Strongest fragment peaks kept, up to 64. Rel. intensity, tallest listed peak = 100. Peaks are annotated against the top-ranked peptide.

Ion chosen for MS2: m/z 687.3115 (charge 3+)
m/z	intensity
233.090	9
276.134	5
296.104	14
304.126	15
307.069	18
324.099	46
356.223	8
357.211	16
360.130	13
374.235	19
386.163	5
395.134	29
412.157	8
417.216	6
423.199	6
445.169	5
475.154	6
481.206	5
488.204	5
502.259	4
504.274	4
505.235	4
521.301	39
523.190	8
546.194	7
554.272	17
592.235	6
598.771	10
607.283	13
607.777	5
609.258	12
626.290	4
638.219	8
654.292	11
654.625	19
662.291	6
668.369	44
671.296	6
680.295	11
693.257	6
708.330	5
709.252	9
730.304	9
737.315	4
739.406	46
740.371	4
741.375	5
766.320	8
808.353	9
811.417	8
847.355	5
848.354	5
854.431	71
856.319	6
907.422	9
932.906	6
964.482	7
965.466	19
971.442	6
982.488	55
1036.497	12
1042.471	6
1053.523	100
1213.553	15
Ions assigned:
m/z 417.216: y4
m/z 554.272: y5 +H
m/z 740.371: y7 +SV
m/z 811.417: y8 +A
m/z 971.442: y9 +C(+57.02)
m/z 1042.471: y10 +A
m/z 730.304: y14++
m/z 847.355: y16++ +YA
m/z 654.292: y19+++ +PGL
m/z 654.625: y19+++ isotope
Interpretation: VPGLYAC(+57.02)GEAAC(+57.02)ASVHGANR
Confidence: highly likely, 90%
Calculated mass: 2058.9364 Da; Intensity explained: 10%; Bonds covered: 9 of 19; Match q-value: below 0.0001; Precursor neutral mass: 2058.913 Da; Specificity: one end was not made by the enzyme

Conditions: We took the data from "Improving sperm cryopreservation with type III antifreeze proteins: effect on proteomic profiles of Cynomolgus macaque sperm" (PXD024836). Conditions of this sample: organism: Macaca fascicularis; material: sperm. Protease: trypsin. Instrument: timsTOF Pro.